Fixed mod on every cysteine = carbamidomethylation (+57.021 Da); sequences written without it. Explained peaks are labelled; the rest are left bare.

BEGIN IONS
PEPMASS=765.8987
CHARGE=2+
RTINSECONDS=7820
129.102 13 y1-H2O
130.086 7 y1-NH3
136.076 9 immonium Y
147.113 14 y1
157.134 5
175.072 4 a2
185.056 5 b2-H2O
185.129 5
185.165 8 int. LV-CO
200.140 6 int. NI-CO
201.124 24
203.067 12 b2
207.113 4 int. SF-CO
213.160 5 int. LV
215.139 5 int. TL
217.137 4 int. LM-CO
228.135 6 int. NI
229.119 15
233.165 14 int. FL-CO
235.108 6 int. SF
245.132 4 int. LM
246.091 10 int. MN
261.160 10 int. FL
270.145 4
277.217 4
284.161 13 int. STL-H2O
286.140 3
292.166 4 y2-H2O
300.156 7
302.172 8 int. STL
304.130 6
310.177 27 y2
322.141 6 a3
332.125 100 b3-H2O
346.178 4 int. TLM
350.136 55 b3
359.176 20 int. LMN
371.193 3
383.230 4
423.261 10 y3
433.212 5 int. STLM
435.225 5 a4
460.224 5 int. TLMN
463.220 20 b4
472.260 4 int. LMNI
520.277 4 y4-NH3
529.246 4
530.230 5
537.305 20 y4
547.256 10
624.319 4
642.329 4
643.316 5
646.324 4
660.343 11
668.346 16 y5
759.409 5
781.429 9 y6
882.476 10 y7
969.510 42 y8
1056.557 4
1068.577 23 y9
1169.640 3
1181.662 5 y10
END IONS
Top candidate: DSFLVSTLMNIYK, probability 99%
Modifications: none
Error: +1.9 ppm
Bonds covered: 11 of 12
Precursor neutral mass: 1529.783 Da
Order not fixed by the main ion series: D1-S2

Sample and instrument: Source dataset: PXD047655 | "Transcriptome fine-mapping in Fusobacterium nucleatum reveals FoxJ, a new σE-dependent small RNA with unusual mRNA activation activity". Sample species: Fusobacterium nucleatum subsp. nucleatum ATCC 23726. The sample: strain: ATCC 23726; material: cells; genome: NZ_CP028109.1. Protein digestion was performed with trypsin. Instrument = Orbitrap Fusion; fragmentation = HCD.